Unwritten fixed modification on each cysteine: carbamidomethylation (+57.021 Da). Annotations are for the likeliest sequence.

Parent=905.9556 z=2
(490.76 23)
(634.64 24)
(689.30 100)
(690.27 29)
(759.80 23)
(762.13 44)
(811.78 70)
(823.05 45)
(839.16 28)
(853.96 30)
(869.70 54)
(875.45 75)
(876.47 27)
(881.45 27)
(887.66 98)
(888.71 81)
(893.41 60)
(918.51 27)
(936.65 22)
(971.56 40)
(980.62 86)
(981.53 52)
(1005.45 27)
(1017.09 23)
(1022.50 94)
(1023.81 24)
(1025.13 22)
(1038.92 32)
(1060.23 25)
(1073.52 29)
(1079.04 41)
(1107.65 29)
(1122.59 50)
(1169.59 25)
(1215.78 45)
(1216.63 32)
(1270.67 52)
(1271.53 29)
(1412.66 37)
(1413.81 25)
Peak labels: [(689.30, "y7"), (875.45, "y8"), (1022.50, "y9"), (1169.59, "y10"), (1270.67, "y11"), (1412.66, "y13"), (1122.59, "b10"), (1005.45, "y9-NH3"), (918.51, "b9-H2O"), (690.27, "y7 13C"), (876.47, "y8 13C"), (1271.53, "y11 13C"), (1413.81, "y13 13C")]
Putative peptide: N(+0.98)GLIAATFFWPGSDVSK - 0.75

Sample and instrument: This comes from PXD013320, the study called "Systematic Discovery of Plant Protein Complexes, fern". The sample analysed here came from Ceratopteris richardii. Experimental condition: run type: fraction series; material: frond extract; extract: native extract, size exclusion chromatography. Protein cleavage by trypsin. Spectrometer: Orbitrap Fusion. MS2 resolution: low (0.5 m/z tolerance).